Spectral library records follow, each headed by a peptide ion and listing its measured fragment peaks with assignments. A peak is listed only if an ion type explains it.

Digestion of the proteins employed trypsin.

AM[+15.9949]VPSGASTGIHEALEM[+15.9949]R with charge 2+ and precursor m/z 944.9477
[219.080,0.379] = b2
[318.149,0.096] = b3
[451.195,0.026] = y3
[501.231,0.248] = internal PSGAST
[564.282,0.032] = y4
[571.316,0.030] = y5-CH4SO
[630.298,0.041] = b7
[635.319,0.063] = y5
[653.326,0.026] = b8-CH4SO
[700.360,0.034] = y6-CH4SO
[764.363,0.060] = y6
[835.911,0.101] = y16++
[836.416,0.115] = y16++ 13C
[901.418,0.135] = y7
[935.952,0.040] = precursor-H2O++
[936.448,0.059] = precursor-H2O++ 13C
[1007.523,0.071] = y9-CH4SO
[1014.501,0.029] = y8
[1071.525,0.073] = y9
[1108.569,0.053] = y10-CH4SO
[1172.574,0.057] = y10
[1195.607,0.083] = y11-CH4SO
[1259.605,0.091] = y11
[1266.646,0.031] = y12-CH4SO
[1330.638,0.029] = y12
[1387.663,0.043] = y13
[1410.689,0.074] = y14-CH4SO
[1474.695,0.041] = y14
[1507.751,0.658] = y15-CH4SO
[1553.738,0.102] = y15-H2O
[1571.750,1.000] = y15
[1606.818,0.098] = y16-CH4SO
Reliability: 0.99